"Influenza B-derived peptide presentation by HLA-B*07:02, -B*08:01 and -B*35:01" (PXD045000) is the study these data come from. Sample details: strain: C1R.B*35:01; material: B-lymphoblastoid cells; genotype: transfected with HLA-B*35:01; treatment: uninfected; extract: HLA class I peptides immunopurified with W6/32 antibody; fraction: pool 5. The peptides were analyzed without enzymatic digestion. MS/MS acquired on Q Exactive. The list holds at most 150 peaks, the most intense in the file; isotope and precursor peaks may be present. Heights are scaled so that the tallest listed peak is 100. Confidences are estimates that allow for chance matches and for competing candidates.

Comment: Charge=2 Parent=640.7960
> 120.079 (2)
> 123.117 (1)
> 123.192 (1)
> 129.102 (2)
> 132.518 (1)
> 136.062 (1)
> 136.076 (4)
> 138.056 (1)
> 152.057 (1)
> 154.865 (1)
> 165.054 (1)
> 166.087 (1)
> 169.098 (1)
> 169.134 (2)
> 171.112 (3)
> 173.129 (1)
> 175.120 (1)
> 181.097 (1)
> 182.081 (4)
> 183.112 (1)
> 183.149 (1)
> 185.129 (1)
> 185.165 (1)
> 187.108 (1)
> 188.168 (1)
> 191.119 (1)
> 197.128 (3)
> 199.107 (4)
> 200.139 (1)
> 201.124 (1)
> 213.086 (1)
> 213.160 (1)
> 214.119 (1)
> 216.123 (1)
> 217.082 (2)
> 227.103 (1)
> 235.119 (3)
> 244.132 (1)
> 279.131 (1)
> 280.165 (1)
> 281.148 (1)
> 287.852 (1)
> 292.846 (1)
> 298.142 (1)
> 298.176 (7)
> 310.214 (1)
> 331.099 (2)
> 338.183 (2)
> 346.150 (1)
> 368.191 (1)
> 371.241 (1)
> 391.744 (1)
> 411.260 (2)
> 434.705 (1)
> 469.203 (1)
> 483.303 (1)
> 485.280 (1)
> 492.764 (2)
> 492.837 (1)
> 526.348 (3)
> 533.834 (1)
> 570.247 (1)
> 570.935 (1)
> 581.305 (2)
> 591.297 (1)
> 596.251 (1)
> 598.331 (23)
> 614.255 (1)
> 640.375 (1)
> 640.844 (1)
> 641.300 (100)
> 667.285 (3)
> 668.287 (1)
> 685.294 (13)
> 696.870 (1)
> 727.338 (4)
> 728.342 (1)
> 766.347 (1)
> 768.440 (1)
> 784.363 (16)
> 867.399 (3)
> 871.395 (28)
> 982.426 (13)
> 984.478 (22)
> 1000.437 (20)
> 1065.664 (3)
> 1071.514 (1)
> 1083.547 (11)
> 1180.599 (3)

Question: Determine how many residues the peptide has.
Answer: A total of 11 residues.

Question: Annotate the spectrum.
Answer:
* 1000.44 = b9+
* 784.36 = b7+
* 685.29 = b6+
* 982.43 = b9-H2O+
* 182.08 = y1+
* 136.08 = Imm-Y
* 235.12 = b2+
* 667.29 = b6-H2O+
* 867.40 = b8-H2O+
* 281.15 = y2+
* 766.35 = b7-H2O+
* 346.15 = b3-H2O+
* 614.26 = b5+
* 596.25 = b5-H2O+
* 668.29 = b6-H2O+ isotope

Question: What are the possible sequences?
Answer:
1. HPEYSAVTDVY (prob. 0.99)

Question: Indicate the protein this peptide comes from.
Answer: Piezo-type mechanosensitive ion channel component 2 (PIEZO2, Q9H5I5), residues 2180 to 2190.

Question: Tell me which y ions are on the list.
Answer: y1 and y2.

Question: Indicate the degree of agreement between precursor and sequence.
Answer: Calc. m/z 640.7933, error +4.2 ppm.